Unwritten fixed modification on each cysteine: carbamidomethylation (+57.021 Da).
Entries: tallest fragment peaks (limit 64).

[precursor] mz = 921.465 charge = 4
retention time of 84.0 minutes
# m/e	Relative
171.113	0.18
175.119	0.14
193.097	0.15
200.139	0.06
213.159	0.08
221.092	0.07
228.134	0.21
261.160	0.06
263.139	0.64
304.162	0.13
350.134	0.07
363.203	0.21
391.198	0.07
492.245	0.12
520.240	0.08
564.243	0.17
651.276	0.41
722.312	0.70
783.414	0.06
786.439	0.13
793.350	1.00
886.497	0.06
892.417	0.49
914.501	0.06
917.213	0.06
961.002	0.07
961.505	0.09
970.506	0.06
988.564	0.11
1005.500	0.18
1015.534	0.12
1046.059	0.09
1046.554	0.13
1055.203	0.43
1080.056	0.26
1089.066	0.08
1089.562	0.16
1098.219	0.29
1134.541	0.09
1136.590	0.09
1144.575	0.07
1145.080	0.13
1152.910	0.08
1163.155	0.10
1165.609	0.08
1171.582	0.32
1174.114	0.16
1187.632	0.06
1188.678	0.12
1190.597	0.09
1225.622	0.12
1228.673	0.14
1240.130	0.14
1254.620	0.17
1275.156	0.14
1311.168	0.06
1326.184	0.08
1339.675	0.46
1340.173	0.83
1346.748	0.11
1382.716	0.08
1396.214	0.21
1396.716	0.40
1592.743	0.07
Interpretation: GLGYEPTVMVRSIVLRGFDQQMAELVAASMEER
Match confidence: confident, 99%
Mods: none; Calculated monoisotopic mass: 3681.8317 Da; Explained intensity: 70%; Bonds covered: 16 of 32; Protein match: Thioredoxin reductase 1, mitochondrial (Trxr1, P91938); Location: 313-345; Organism: Drosophila melanogaster; Precursor neutral mass: 3681.831 Da
Ions assigned: b2 171.113 | y1 175.119 | int(GY-CO) 193.097 | a3 200.139 | int(IV) 213.159 | int(GY) 221.092 | b3 228.134 | y2 304.162 | int(GYE) 350.134 | a4 363.203 | b4 391.198 | a5 492.245 | b5 520.240 | y4 564.243 | y5 651.276 | y6 722.312 | y7 793.350 | b16(2+) 886.497 | y8 892.417 | p-NH3(4+) 917.213 | y9 1005.500 | b19(2+) 1046.059 | b19(2+)+i 1046.554 | y28(3+) 1055.203 | y29(3+) 1098.219 | y10 1134.541 | b21-NH3(2+) 1165.609 | y31(3+) 1171.582 | b21(2+) 1174.114 | b23(2+) 1275.156 | b24(2+) 1339.675 | b24(2+)+i 1340.173 | b25(2+) 1396.214 | b25(2+)+i 1396.716 | y14 1592.743

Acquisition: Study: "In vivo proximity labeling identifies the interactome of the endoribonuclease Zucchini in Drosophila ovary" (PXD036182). Species: Drosophila melanogaster. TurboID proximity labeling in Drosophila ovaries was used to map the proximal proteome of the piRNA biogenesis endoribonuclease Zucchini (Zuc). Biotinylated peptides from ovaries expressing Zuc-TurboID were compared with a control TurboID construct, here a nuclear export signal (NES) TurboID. Proteolysis: trypsin. Which instrument and fragmentation? Orbitrap Eclipse and HCD.